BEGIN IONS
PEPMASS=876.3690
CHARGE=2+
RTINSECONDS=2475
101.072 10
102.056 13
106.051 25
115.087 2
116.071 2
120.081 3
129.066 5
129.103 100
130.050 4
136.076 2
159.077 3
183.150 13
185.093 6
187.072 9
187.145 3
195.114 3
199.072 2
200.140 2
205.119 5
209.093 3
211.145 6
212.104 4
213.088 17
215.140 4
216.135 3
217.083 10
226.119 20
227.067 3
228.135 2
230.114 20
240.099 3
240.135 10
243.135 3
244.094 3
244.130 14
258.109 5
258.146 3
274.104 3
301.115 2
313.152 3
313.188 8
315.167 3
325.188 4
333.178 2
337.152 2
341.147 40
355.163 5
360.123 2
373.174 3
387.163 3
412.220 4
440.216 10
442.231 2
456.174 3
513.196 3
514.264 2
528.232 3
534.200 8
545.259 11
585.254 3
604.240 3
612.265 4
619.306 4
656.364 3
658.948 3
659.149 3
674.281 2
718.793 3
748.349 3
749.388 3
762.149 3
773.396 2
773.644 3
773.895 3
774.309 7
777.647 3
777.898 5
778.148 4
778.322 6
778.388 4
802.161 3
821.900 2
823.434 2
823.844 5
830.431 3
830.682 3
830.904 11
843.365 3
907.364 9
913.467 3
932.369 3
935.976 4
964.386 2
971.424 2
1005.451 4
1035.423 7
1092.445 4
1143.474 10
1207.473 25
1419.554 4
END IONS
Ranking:
  DDRM[+15.9949]PFEGAGDPDQVS [0.99]
Mods: oxidation on M4; Chemical formula: C71H106N20O30S; Theoretical neutral mass: 1750.7104 Da; Mass error: +7.4 ppm; Backbone bonds with an ion: 11 of 15; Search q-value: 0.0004; Neutral mass: 1750.723 Da
Peak identities: 106.051 (y1), 205.119 (y2), 333.178 (y3), 545.259 (y5), 387.163 (b3), 534.200 (b4), 778.322 (b6), 907.364 (b7), 964.386 (b8), 1035.423 (b9), 1092.445 (b10), 1207.473 (b11), 604.240 (b11++), 1419.554 (b13), 774.309 (b14++), 823.844 (b15++), 315.167 (y3-H2O), 528.232 (y5-NH3), 843.365 (b7-CH4SO), 971.424 (b9-CH4SO), 1143.474 (b11-CH4SO), 240.099 (int(EGA-H2O)), 244.094 (int(AGD)), 258.109 (int(EGA)), 301.115 (int(GAGD)), 341.147 (int(PDQ)), 440.216 (int(PDQV)), 456.174 (int(DPDQ)), 101.072 (Q immonium), 102.056 (E immonium), 120.081 (F immonium)

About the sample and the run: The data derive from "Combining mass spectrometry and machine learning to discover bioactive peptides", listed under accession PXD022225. Sample source (organism): Mus musculus. Heat-stabilized tissue extracted with 0.5% acetic acid or 6 M urea, 10 kDa MWCO filtration, C8 StageTips, no reduction/alkylation; nano-LC C18 160 min gradient on Q Exactive/QE HF, top6 HCD DDA. Enzyme field: none; sample not digested. Fragmentation method: HCD.